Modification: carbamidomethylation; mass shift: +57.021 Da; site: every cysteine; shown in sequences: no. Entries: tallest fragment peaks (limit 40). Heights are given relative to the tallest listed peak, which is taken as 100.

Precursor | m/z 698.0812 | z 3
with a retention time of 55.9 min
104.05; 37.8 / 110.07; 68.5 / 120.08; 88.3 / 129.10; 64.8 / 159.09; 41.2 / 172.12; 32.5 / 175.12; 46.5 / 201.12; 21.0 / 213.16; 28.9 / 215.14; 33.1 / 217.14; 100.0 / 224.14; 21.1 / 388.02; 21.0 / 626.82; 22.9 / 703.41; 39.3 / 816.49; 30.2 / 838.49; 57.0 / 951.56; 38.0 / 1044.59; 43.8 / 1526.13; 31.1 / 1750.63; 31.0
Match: VILHLFDIPPMLTSLGGLR [90%]
PTMs: none; Calculated mass: 2091.1915 Da; Matched intensity: 59%; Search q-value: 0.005
Identified fragments: 104.05: Imm-M; 110.07: Imm-H; 120.08: Imm-F; 175.12: y1; 201.12: internal-SL; 213.16: b2; 215.14: internal-LT; 703.41: y7; 816.49: y8; 838.49: b7; 951.56: b8; 1044.59: y10

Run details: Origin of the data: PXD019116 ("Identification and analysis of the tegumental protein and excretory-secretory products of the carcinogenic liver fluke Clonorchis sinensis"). Species listed for the study: Rattus norvegicus and Clonorchis sinensis. Conditions of this sample: time: adult stage. Digest: trypsin. For these measurements the instrument was LTQ Orbitrap Elite.